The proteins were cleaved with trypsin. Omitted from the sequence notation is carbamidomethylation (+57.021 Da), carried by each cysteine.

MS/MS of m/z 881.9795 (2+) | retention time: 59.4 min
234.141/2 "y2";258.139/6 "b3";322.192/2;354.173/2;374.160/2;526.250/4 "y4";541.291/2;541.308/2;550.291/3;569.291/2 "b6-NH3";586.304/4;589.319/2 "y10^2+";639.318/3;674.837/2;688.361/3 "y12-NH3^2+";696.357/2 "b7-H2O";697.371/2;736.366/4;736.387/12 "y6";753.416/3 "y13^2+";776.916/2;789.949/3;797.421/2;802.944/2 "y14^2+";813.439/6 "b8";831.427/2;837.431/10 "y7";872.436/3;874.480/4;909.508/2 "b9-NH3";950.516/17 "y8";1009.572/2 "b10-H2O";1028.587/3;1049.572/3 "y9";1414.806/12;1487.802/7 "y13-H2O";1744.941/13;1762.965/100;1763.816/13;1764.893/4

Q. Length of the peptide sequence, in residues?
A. Peptide length = 16 residues.

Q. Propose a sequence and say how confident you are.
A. GTVLNTQVLTPIYESK 99%